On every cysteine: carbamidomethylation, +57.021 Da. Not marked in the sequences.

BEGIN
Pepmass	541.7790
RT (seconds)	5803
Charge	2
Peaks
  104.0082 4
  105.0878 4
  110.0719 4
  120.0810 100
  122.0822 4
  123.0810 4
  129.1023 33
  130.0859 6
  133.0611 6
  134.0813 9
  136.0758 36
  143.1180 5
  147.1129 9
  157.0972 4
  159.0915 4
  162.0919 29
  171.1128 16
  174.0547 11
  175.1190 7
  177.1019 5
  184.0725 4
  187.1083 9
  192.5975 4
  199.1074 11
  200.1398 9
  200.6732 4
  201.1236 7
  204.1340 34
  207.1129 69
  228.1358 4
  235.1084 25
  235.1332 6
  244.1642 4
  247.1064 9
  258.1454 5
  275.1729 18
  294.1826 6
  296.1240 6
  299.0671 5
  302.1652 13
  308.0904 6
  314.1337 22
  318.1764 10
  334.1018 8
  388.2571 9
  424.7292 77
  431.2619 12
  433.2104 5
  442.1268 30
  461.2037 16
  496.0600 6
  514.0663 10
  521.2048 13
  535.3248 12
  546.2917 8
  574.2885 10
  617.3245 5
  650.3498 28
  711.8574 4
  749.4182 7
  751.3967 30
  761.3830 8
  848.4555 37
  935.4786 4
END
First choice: unidentified
Observed mass: 1081.543 Da

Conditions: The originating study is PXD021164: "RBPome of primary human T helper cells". This one is from Homo sapiens. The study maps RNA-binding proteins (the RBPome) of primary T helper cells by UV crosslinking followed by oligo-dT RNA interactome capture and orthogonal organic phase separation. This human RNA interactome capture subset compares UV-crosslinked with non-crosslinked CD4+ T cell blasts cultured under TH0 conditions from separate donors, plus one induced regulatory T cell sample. Recorded for this sample: material: CD4+ T helper cells (TH0 culture); treatment: UV crosslinking; extract: oligo-dT RNA interactome capture eluate, RNase treated. Digestion: trypsin. Tandem mass spectra were obtained on Q Exactive HF by means of HCD fragmentation.